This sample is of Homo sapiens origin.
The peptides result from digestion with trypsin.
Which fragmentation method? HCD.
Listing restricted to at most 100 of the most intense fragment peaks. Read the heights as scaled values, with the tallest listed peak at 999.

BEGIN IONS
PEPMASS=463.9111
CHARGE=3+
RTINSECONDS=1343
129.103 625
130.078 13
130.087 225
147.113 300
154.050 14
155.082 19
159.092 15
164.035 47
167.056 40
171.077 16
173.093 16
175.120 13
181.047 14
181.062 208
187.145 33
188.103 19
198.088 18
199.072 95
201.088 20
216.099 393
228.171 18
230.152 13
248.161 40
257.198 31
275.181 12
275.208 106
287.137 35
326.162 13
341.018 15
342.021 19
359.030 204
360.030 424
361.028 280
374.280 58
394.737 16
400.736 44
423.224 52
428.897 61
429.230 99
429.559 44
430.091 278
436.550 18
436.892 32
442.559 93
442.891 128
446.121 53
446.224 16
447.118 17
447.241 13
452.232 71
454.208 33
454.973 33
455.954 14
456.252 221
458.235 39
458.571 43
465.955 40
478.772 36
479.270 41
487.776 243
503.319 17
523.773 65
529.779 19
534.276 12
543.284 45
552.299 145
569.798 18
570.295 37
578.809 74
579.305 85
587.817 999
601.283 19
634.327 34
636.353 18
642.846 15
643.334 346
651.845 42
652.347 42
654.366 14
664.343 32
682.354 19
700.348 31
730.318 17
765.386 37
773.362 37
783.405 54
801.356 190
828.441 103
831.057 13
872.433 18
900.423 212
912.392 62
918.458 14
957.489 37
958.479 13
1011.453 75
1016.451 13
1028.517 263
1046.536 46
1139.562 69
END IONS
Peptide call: SQAEWREEVKK, 99%
Mods: none
Theoretical neutral mass: 1388.7048 Da
Precursor mass error: +4.8 ppm
Protein's organism: Homo sapiens
Neutral mass: 1388.711 Da
Peak identities:
  587.817 y9 2+
  129.103 y1-H2O
  216.099 b2
  643.334 y10-NH3 2+
  147.113 y1
  487.776 y7 2+
  130.087 y1-NH3
  552.299 y8 2+
  275.208 y2
  199.072 b2-NH3
  579.305 y9-NH3 2+
  578.809 y9-H2O 2+
  374.280 y3
  458.571 prec-NH3 3+ isotope
  652.347 y10 2+ isotope
  651.845 y10 2+
  479.270 y7-NH3 2+
  458.235 prec-NH3 3+
  478.772 y7-H2O 2+
  287.137 b3
  257.198 y2-H2O
  188.103 a2
  198.088 b2-H2O
  503.319 y4
  394.737 y6 2+
  159.092 Imm-W
  642.846 y10-H2O 2+
  1016.451 b8